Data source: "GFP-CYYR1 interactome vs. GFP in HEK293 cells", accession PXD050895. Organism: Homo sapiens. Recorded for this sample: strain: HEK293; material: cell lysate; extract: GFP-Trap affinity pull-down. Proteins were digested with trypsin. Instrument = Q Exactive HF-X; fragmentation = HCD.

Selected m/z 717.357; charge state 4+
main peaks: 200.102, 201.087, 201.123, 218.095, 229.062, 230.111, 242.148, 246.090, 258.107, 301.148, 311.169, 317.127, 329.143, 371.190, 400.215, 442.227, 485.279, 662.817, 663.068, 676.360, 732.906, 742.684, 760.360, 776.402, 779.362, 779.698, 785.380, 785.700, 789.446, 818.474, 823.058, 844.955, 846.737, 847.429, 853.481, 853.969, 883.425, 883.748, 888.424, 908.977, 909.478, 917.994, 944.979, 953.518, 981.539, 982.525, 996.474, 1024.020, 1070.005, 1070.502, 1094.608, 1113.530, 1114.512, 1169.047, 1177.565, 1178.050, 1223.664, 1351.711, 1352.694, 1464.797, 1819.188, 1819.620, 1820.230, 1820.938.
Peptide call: VTQAIQSFCLEKIEEMLENAERER
Conf.: fairly high
Modified residues: none | Intensity explained: 19% | Cleavages seen: 9 of 23 | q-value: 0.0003
Marked peaks:
m/z 201.123: b(2)
m/z 311.169: b(3)-18
m/z 400.215: b(4)
m/z 742.684: y(18)^3+
m/z 785.380: y(19)^3+
m/z 823.058: y(20)^3+
m/z 846.737: y(21)^3+
m/z 888.424: y(14)^2+
m/z 944.979: y(15)^2+
m/z 996.474: y(16)^2+
m/z 1070.005: y(17)^2+
m/z 1070.502: y(17)^2+ M+1
m/z 1113.530: y(18)^2+
m/z 1169.047: y(19)-17^2+
m/z 1177.565: y(19)^2+